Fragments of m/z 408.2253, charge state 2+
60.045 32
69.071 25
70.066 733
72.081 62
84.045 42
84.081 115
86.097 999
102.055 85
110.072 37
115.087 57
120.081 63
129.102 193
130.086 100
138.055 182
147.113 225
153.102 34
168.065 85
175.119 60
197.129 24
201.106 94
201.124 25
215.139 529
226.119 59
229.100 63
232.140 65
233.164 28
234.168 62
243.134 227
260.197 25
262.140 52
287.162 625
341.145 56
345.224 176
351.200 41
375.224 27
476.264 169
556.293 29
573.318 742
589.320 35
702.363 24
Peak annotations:
| m/z | ion |
|---|---|
| 70.07 | imm. P |
| 84.05 | imm. E-H2O |
| 86.10 | imm. L/I |
| 102.06 | imm. E |
| 175.12 | y1 |
| 201.11 | internal PM-CO |
| 215.14 | a2 |
| 229.10 | internal PM |
| 232.14 | y2 |
| 243.13 | b2 |
| 287.16 | y5²⁺ |
| 345.22 | y3 |
| 476.26 | y4 |
| 556.29 | y5-NH3 |
| 573.32 | y5 |
| 702.36 | y6 |
Putative IDs: {"IEPMLGR": 0.99}
Molecular formula: C35H62N10O10S
Bonds covered: 6 of 6
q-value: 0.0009
Neutral mass: 814.436 Da
Residues whose order the peaks leave open: none

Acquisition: organism=Methylocystis hydrogenophila. Cell pellets lysed by sonication in 2% sodium deoxycholate with TCEP at 95 °C, alkylated with iodoacetamide, digested with LysC and trypsin, SDC removed with TFA, C18 desalted; label-free LC-MS/MS on Q Exactive. Sample details: strain: SC2; material: cells. Proteins were subjected to digestion with trypsin. MS used: Q Exactive.